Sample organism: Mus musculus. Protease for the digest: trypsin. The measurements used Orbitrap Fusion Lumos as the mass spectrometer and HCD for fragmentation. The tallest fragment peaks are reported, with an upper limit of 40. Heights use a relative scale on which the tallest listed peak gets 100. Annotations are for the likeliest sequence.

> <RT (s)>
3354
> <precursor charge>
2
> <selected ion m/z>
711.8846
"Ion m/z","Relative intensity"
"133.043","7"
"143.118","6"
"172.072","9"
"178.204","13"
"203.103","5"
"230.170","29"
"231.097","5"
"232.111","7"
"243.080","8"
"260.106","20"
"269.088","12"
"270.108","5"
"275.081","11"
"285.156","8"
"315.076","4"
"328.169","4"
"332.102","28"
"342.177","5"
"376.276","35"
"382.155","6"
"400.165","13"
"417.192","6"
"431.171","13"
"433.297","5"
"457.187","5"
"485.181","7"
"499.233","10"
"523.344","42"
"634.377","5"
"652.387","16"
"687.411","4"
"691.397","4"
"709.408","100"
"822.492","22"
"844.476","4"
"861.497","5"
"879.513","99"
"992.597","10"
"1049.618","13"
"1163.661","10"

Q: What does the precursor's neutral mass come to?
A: 1421.755 Da, found by subtracting 1.00728 from the m/z and multiplying the difference by 2.

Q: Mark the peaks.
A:
376.28 y1
523.34 y2
652.39 y3
709.41 y4
822.49 y5
879.51 y6
992.60 y7
1049.62 y8
1163.66 y9
260.11 b2
431.17 b4
634.38 y3-H2O
691.40 y4-H2O
861.50 y6-H2O
232.11 a2
172.07 int NG
275.08 int C[Carbamidomethyl]N
285.16 int NGI
332.10 int C[Carbamidomethyl]NG
342.18 int NGIG
133.04 immonium C(cam)
230.17 cleaved tag

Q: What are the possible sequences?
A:
* VC[Carbamidomethyl]NGIGIGEFK[TMT6plex] 99%

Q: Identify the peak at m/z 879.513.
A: The identity of the m/z 879.513 peak is y6: the last 6 residues (GIGEFK), charge 1+.

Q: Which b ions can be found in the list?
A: b2 and b4.

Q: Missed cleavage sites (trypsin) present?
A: Missed cleavages: none.

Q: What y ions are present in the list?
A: y1, y2, y3, y4, y5, y6, y7, y8 and y9.